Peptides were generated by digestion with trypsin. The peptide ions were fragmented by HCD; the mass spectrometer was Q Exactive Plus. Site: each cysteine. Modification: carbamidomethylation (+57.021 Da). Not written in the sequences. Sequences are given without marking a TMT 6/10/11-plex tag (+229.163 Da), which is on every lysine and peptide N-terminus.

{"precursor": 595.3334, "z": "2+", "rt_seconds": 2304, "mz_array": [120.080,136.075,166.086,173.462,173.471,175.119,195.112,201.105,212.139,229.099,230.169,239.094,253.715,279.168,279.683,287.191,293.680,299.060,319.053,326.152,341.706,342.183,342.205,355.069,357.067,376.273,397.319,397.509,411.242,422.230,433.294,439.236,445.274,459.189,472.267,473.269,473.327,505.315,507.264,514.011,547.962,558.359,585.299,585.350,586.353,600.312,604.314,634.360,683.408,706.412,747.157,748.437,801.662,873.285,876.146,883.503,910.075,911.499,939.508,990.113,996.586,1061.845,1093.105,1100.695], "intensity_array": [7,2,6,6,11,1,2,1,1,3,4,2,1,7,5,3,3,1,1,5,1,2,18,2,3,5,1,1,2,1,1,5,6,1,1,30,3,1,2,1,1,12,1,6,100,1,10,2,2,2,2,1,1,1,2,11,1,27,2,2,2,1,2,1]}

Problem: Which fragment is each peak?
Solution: 586.35 b3, 473.27 b2, 911.50 b6, 558.36 a3, 883.50 a6, 604.31 y5, 120.08 imm(F), 279.17 y2, 166.09 y1, 445.27 a2, 439.24 internal IPPM, 326.15 internal PPM, 230.17 whole tag, 229.10 internal PM, 287.19 b1, 342.18 internal PML, 683.41 b4, 195.11 internal PP, 507.26 y4, 201.11 internal PM-28

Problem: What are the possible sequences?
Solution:
- GWIPPMLF (0.98)

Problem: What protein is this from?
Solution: C-8 sterol isomerase (CTHT_0062240, G0SE32, Chaetomium thermophilum), residues 199 to 206.

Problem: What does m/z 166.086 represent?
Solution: m/z 166.086 corresponds to y1, i.e. the last residue (F), charge 1+.

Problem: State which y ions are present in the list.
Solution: y1, y2, y4 and y5.